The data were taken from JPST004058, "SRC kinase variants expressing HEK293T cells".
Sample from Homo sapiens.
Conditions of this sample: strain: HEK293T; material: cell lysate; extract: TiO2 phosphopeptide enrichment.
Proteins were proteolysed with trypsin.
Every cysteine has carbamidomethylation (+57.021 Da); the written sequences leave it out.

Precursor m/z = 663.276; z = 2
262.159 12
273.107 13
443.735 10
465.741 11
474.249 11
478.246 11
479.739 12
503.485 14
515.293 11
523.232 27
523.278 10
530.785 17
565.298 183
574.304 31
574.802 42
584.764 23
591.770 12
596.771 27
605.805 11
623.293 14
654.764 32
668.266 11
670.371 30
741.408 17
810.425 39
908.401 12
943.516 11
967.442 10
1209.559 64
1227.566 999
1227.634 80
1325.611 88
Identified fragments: 474.249 = y9-H3PO4^2 | 515.293 = y5-H2O | 523.232 = y9^2 | 530.785 = y10-H3PO4^2 | 654.764 = prec-NH3^2 | 670.371 = y6 | 741.408 = y7 | 810.425 = y8-H3PO4 | 908.401 = y8
Sequence: S[Phospho]LHS[Phospho]AHSLASR
Confidence: tentative
Competing matches: S[Phospho]LHSAHSLAS[Phospho]R - doubtful; S[Phospho]LHSAHS[Phospho]LASR - doubtful
These differ only in where the modification sits.
Protein's organism: Homo sapiens